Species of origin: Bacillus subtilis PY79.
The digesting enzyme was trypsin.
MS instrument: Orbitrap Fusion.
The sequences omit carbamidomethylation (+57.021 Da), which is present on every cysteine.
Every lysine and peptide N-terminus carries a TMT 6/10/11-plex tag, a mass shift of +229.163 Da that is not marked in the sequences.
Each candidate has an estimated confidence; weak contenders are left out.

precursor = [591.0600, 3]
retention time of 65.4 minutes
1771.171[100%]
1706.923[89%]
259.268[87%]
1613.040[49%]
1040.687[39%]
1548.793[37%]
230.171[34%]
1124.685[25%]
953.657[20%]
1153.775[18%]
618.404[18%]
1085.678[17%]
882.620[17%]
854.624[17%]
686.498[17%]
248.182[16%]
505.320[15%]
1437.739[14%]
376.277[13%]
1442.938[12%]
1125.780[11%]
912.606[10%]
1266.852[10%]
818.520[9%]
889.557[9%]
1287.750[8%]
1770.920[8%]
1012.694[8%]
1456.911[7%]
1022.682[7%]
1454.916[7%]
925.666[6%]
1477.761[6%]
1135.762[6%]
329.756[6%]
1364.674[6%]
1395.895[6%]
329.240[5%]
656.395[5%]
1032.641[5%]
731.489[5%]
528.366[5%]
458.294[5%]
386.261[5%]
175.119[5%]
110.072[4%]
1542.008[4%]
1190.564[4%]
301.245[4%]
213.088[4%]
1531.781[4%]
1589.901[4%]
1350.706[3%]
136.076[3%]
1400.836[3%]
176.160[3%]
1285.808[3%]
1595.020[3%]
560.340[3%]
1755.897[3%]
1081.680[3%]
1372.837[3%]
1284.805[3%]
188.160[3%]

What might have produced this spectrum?
VKPVASILEK - 99%

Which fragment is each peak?
y1	376.277
y2	505.320
y3	618.404
y4	731.489
y5	818.520
y6	889.557
y8	1085.678
y9	1442.938
b1	329.240
b2	686.498
b4	882.620
b5	953.657
b6	1040.687
b7	1153.775
b8	1266.852
b9	1395.895
b6-H2O	1022.682
b7-H2O	1135.762
a1	301.245
a4	854.624
a5	925.666
a6	1012.694
a7	1125.780
precursor	1771.171
intact tag	230.171

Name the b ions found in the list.
b1, b2, b4, b5, b6, b7, b8 and b9.

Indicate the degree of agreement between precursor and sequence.
Theoretical m/z = 591.0602, thus error = -0.3 ppm.

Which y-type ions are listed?
y1, y2, y3, y4, y5, y6, y8 and y9.